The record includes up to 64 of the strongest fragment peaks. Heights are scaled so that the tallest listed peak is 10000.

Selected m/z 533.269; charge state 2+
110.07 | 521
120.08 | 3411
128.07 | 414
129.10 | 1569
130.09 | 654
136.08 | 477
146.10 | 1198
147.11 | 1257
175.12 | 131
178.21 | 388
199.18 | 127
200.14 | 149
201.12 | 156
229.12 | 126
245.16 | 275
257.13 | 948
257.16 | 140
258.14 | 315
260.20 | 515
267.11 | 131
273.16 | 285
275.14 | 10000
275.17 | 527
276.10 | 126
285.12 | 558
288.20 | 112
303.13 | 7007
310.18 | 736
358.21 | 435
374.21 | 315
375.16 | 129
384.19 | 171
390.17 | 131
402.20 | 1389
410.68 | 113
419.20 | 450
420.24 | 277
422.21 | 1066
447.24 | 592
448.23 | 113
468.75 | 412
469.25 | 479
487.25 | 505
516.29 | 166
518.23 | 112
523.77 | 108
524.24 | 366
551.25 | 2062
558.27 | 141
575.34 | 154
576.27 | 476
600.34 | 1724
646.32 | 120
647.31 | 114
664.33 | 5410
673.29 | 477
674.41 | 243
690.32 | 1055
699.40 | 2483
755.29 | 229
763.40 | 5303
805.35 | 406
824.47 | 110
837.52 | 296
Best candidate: [Delta:H(2)C(2)]-EFVLEM[Oxidation]QK
Reliability: 70%
Precursor neutral mass: 1064.523 Da
Peak assignments: 275.14 = a2, 303.13 = b2, 664.33 = y5, 763.40 = y6, 120.08 = immonium F, 699.40 = y6-CH4SO, 551.25 = y4, 600.34 = y5-CH4SO, 129.10 = y1-H2O, 402.20 = b3, 147.11 = y1, 422.21 = y3, 130.09 = y1-NH3, 285.12 = b2-H2O, 275.17 = y2, 487.25 = y4-CH4SO, 358.21 = y3-CH4SO, 128.07 = a1, 258.14 = y2-NH3, 374.21 = a3, 384.19 = b3-H2O, 390.17 = int(LEM[Oxidation]), 646.32 = y5-H2O, 647.31 = y5-NH3, 518.23 = int(LEM[Oxidation]Q)

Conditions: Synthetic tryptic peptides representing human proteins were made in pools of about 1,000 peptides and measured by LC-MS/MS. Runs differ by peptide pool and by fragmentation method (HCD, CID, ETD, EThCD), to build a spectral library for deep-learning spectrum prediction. These are HCD spectra acquired on Orbitrap Fusion ETD. Source: synthetic peptides.